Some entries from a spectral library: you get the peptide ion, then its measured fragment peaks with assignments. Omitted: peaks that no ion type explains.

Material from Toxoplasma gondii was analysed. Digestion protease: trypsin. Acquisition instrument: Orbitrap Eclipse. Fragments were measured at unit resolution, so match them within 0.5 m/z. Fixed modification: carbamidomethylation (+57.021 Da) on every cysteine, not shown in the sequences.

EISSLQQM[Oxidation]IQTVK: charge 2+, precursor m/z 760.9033
1279.9 : 25 = y11+ M+1
1278.9 : 44 = y11+
1191.8 : 29 = y10+
992.7 : 29 = y8+ M+1
991.6 : 47 = y8+
975.6 : 17 = y8-NH3+ M+1
974.6 : 37 = y8-NH3+
864.6 : 26 = y7+ M+1
863.6 : 63 = y7+
751.8 : 35 = p-H2O++
735.5 : 54 = y6+
588.4 : 34 = y5+
512.3 : 17 = b5-H2O+
475.4 : 30 = y4+
458.4 : 17 = y4-NH3+
399.3 : 37 = b4-H2O+
347.2 : 32 = y3+
312.2 : 28 = b3-H2O+
246.2 : 21 = y2+
243.2 : 45 = b2+
215.2 : 100 = a2+
147.2 : 54 = y1+
129.1 : 39 = y1-H2O+
Confidence: near certain, 99%

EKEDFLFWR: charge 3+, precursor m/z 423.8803
649.3 : 10 = b5+
632.4 : 7 = b5-H2O+ M+1
631.3 : 16 = b5-H2O+
622.4 : 7 = y4+ M+1
621.4 : 19 = y4+
509.2 : 35 = y3+ M+1
508.3 : 100 = y3+
502.3 : 6 = b4+
484.3 : 17 = b4-H2O+
387.3 : 11 = b3+
369.2 : 10 = b3-H2O+
362.1 : 7 = y2+ M+1
361.2 : 36 = y2+
359.2 : 7 = a3+
344.2 : 15 = y2-NH3+
343.3 : 7 = y2-H2O+
311.3 : 10 = y4++
258.1 : 8 = b2+
175.1 : 45 = y1+
159.1 : 14 = Imm-W
120.1 : 84 = Imm-F
102.1 : 8 = a1+
86.2 : 38 = Imm-L/I
Confidence: near certain, 99%

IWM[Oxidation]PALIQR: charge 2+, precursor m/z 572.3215
1030.7 : 3 = y8+
845.6 : 7 = y7+ M+1
844.6 : 23 = y7+
698.5 : 33 = y6+ M+1
697.5 : 100 = y6+
680.5 : 4 = y6-NH3+
600.4 : 4 = y5+
563.4 : 3 = p-H2O++
529.4 : 5 = y4+
447.3 : 9 = b3+
416.3 : 3 = y3+
300.2 : 18 = b2+
272.2 : 12 = a2+
175.1 : 9 = y1+
159.1 : 4 = Imm-W
Confidence: near certain, 99%

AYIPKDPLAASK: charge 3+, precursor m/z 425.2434
927.6 : 8 = y9+ M+1
926.6 : 15 = y9+
830.5 : 10 = y8+ M+1
829.6 : 18 = y8+
702.4 : 18 = y7+ M+1
701.4 : 49 = y7+
688.5 : 10 = b6+
587.4 : 23 = y6+ M+1
586.4 : 94 = y6+
489.3 : 9 = y5+
464.0 : 71 = y9++
415.2 : 7 = y8++
377.3 : 7 = y4+ M+1
376.3 : 37 = y4+
305.2 : 20 = y3+
235.1 : 60 = b2+
234.2 : 34 = y2+
207.1 : 100 = a2+
147.1 : 19 = y1+
136.1 : 97 = Imm-Y
129.1 : 86 = y1-H2O+
86.2 : 16 = Imm-L/I
Confidence: near certain, 99%

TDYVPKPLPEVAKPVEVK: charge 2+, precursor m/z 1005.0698
1532.1 : 36 = y14+ M+1
1531.1 : 81 = y14+
1440.0 : 9 = b13+ M+1
1438.9 : 18 = b13+
1307.0 : 35 = y12+ M+1
1306.0 : 84 = y12+
1096.9 : 13 = y10+ M+1
1095.8 : 44 = y10+
996.3 : 14 = p-H2O++
932.3 : 9 = b17++
897.3 : 26 = y16++
882.8 : 9 = b16++
815.8 : 11 = y15++
770.5 : 8 = y7+
766.3 : 100 = y14++
717.6 : 10 = y13++
699.5 : 8 = y6+
653.5 : 47 = y12++
644.5 : 6 = y12-H2O++
572.5 : 9 = y5+ M+1
571.4 : 46 = y5+
553.4 : 6 = y5-H2O+
548.5 : 23 = y10++
479.3 : 12 = b4+
451.3 : 9 = a4+
381.2 : 10 = b3+ M+1
380.2 : 80 = b3+
375.2 : 6 = y3+
246.2 : 8 = y2+
217.2 : 12 = b2+
136.1 : 36 = Imm-Y
Confidence: near certain, 99%

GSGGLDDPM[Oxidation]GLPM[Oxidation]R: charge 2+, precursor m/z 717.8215
1063.6 : 41 = y9+
948.5 : 29 = y8+
833.5 : 81 = y7+
736.4 : 25 = y6+
709.2 : 45 = p-H2O++
589.4 : 52 = y5+
420.2 : 31 = y3+ M+1
419.3 : 100 = y3+
417.4 : 48 = y7++
372.3 : 25 = b5+
344.2 : 27 = a5+
175.1 : 60 = y1+
Confidence: near certain, 99%